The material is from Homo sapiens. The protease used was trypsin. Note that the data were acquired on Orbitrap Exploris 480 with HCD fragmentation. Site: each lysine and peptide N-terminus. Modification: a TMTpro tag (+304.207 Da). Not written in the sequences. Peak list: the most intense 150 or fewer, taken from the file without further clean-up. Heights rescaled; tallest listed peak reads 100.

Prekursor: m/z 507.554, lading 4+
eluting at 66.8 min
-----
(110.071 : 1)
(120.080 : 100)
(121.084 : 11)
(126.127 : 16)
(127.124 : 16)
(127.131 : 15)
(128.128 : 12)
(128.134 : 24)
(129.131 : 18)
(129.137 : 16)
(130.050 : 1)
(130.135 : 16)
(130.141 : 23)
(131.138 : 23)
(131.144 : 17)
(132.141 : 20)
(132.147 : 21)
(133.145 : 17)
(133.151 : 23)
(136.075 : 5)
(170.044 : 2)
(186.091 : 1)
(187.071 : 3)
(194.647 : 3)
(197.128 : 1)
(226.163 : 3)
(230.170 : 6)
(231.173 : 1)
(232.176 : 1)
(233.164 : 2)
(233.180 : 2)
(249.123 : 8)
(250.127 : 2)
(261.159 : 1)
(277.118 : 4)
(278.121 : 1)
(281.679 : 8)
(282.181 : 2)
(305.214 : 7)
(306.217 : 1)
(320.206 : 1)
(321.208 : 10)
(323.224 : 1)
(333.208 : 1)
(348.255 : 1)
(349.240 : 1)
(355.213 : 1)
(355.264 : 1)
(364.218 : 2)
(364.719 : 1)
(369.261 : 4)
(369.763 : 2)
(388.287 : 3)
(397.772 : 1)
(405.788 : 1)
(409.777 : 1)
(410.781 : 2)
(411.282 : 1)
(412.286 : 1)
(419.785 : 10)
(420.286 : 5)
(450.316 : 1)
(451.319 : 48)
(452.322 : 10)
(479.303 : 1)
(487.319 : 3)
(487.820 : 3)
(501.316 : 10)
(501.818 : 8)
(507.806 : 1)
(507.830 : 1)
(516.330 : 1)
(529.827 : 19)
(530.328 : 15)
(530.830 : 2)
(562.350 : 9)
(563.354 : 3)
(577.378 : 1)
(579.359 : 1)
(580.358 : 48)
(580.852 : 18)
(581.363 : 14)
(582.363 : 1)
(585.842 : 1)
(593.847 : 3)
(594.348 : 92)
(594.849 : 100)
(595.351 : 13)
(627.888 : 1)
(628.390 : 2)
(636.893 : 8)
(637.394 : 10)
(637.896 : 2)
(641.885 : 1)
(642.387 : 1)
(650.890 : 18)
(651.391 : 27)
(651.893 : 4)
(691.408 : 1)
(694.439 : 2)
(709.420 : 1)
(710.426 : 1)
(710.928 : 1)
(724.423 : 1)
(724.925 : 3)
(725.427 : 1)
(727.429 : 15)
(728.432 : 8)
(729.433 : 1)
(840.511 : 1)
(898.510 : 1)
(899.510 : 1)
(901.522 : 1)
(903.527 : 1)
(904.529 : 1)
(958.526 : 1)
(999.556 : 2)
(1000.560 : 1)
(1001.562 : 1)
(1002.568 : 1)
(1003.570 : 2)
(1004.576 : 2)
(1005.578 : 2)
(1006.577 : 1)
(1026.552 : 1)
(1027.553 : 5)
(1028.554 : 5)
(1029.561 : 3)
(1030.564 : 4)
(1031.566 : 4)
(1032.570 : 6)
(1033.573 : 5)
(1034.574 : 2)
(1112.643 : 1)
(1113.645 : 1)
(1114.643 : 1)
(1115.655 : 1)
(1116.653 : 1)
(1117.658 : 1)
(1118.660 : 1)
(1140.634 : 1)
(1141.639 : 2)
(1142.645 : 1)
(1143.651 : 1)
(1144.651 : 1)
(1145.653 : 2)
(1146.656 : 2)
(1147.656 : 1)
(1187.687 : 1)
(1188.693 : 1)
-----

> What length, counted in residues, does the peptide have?
9 amino acid residues.

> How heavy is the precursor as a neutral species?
In daltons, 2026.187, from (m/z − 1.00728) × 4.

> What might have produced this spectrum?
KTYGEIFEK
Reliability: 0.99

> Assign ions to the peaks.
y1 = 451.319, y1 2+ = 226.163, y2 = 580.358, y3 = 727.429, y3 2+ = 364.218, y4 = 840.511, b1 2+ = 369.261, b2 2+ = 419.785, b3 2+ = 501.316, b4 2+ = 529.827, b5 = 1187.687, b5 2+ = 594.348, b6 2+ = 650.890, b7 2+ = 724.423, y2-H2O = 562.350, y2-H2O 2+ = 281.679, y3-H2O = 709.420, y3-H2O 2+ = 355.213, b2-H2O 2+ = 410.781, b6-H2O 2+ = 641.885, int. GE = 187.071, int. IF-CO = 233.164, int. FE-CO = 249.123, int. IF = 261.159, int. FE = 277.118, Imm-F = 120.080, Imm-Y = 136.075, cleaved tag = 305.214, reporter ion = 126.127, reporter ion = 127.124, reporter ion = 127.131, reporter ion = 128.128, reporter ion = 128.134, reporter ion = 129.131, reporter ion = 129.137, reporter ion = 130.135, reporter ion = 130.141, reporter ion = 131.138, reporter ion = 131.144, reporter ion = 132.141, reporter ion = 132.147, reporter ion = 133.145, reporter ion = 133.151, Imm-F isotope = 121.084, int. FE-CO isotope = 250.127, int. FE isotope = 278.121, y2-H2O 2+ isotope = 282.181, cleaved tag isotope = 306.217, y3 2+ isotope = 364.719, b1 2+ isotope = 369.763, b2-H2O 2+ isotope = 411.282, b2 2+ isotope = 420.286, y1 isotope = 452.322, b3 2+ isotope = 501.818, b4 2+ isotope = 530.328, b4 2+ 2nd isotope = 530.830, y2-H2O isotope = 563.354, y2 isotope = 581.363, y2 2nd isotope = 582.363, b5 2+ isotope = 594.849, b5 2+ 2nd isotope = 595.351, b6-H2O 2+ isotope = 642.387, b6 2+ isotope = 651.391, b6 2+ 2nd isotope = 651.893, y3 isotope = 728.432, y3 2nd isotope = 729.433, b5 isotope = 1188.693

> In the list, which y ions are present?
y1, y2, y3 and y4.

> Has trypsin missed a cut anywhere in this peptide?
The missed-cleavage count is 1, with no cut after K1.